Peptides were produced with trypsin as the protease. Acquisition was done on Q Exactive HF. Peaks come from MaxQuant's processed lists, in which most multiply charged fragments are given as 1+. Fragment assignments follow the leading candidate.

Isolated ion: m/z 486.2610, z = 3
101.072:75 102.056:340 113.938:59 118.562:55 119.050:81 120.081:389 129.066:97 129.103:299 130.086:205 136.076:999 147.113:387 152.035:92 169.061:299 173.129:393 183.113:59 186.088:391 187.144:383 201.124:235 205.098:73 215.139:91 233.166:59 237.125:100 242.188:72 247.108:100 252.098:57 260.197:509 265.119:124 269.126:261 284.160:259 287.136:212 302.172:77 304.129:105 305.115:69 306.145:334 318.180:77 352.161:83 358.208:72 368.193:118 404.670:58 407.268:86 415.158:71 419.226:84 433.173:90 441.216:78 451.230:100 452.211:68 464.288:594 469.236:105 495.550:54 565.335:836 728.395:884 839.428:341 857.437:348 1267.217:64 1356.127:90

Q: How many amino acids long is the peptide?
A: The peptide has 13 residues.

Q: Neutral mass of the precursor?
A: 1455.761 Da, i.e. (m/z − 1.00728) × 3.

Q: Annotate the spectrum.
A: 147.11 = y1, 260.20 = y2, 407.27 = y3, 464.29 = y4, 565.34 = y5, 728.40 = y6, 857.44 = y7, 186.09 = b2, 287.14 = b3, 129.10 = y1-H2O, 130.09 = y1-NH3, 242.19 = y2-H2O, 839.43 = y7-H2O, 169.06 = b2-NH3, 269.13 = b3-H2O, 368.19 = b4-H2O, 469.24 = b5-H2O, 173.13 = int TV-CO, 183.11 = int TV-H2O, 187.14 = int TI-CO, 201.12 = int TV, 205.10 = int GF, 215.14 = int TI, 237.13 = int YT-CO, 247.11 = int YT-H2O, 265.12 = int YT, 284.16 = int TVT-H2O, 302.17 = int TVT, 306.15 = int TGF, 318.18 = int GFL, 101.07 = Imm-Q, 102.06 = Imm-E, 120.08 = Imm-F, 136.08 = Imm-Y

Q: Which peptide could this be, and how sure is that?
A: GQTVTIEYTGFLK
P(correct): 99%